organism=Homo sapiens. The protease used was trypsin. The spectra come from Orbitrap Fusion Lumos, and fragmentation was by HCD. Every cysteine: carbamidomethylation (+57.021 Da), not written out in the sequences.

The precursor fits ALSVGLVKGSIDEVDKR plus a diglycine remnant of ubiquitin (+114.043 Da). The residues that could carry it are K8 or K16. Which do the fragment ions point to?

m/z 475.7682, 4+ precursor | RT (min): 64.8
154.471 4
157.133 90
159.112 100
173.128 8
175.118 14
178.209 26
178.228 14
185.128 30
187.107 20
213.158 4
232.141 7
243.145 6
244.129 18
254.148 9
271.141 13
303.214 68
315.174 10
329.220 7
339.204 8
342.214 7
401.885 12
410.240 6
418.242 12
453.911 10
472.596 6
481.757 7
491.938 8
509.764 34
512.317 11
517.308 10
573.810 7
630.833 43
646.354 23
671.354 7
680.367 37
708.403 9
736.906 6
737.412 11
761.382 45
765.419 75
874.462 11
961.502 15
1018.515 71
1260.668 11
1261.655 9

Compatible with y2 at 303.214, y6 at 761.382 and y9 at 1018.515: K8. Not compatible: K16. Answer: K8 (ALSVGLVK[GG]GSIDEVDKR).

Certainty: 99%
Explained peaks:
ion	m/z
a2	157.13
int SV-CO	159.11
y1	175.12
b2	185.13
int SV	187.11
int LV	213.16
int DK	244.13
b3-H2O	254.15
y2	303.21
int VK[GG]	342.21
b5-H2O	410.24
y3	418.24
y11+++	453.91
y9++	509.76
int GLVK[GG]	512.32
y4	517.31
y10++	630.83
y5	646.35
y11-H2O++	671.35
y11++	680.37
y12++	736.91
y6	761.38
y13++	765.42
y7	874.46
y8	961.50
y9	1018.52
y10	1260.67